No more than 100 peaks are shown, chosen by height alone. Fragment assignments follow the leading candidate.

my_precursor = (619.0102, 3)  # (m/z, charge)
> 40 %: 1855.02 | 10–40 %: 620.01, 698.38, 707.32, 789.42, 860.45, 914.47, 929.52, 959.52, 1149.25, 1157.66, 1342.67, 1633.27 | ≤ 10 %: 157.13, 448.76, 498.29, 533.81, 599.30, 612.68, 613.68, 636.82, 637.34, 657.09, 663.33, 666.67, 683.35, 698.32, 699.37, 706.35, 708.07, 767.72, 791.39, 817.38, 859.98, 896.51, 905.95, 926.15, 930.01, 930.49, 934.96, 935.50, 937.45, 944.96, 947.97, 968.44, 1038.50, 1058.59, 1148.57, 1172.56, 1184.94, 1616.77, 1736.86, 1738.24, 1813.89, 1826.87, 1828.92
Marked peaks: 789.42 [y7], 860.45 [y8], 959.52 [y9], 1058.59 [y10], 1157.66 [y11], 599.30 [b6], 698.38 [b7], 896.51 [b9], 157.13 [a2], 1855.02 [precursor]
First choice: ALGEDLVVVVATDLNAQK
Probability correct: 0.90
Alternative assignments: none close
Calculated monoisotopic mass: 1854.0098 Da | Explained intensity: 39% | Bond coverage: 6 of 17 | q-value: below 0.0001

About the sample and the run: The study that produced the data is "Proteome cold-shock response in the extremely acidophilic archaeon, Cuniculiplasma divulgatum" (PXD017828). Sample: Cuniculiplasma divulgatum. The enzyme used for digestion was trypsin.